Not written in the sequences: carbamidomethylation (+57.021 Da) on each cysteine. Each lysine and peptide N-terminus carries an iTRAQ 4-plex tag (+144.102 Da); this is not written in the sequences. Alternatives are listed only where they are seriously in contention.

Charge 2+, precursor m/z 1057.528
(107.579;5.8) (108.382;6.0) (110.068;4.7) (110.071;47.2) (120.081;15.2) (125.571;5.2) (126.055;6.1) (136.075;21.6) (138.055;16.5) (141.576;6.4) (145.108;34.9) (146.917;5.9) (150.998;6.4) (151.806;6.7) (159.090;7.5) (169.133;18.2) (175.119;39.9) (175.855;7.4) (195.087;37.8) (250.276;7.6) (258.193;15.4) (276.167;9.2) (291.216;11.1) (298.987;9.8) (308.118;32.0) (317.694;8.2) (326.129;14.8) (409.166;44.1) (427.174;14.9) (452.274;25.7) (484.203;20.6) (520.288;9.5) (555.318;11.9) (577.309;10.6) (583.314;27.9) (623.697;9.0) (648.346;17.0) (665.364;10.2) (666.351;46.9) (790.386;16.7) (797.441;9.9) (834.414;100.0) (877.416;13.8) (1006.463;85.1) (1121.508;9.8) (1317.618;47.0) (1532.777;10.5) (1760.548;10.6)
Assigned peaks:
175.119,y1 +R
276.167,y2 +T
834.414,y6
1006.463,y8 +GD
1317.618,y11 +PVD
258.193,b1 +I
452.274,b3 +HG
583.314,b4 +M
797.441,b6 +TI
666.351,b5-H2O
555.318,a4
195.087,int. HG
326.129,int. HGM
427.174,int. HGMT
484.203,int. PVDGD
110.071,H immonium
120.081,F immonium
136.075,Y immonium
145.108,tag ion
Peptide matches:
1. IHGMTIPVDGDYFTFTR [very high]
Modified residues: only the fixed ones
Molecular formula: C94[13C]3H144N23[15N]O27S
Monoisotopic mass: 2113.0424 Da
Backbone bonds with an ion: 8 of 16
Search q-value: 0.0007
Source protein: Retinal dehydrogenase 2 (Aldh1a2, Q62148)

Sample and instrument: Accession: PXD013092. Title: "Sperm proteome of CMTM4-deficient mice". The specimen is from Mus musculus. Sample conditions: material: sperm; itraq mix: Cmtm4 knockout and wild type. Enzymatic digestion was performed using trypsin. The instrument used was Q Exactive.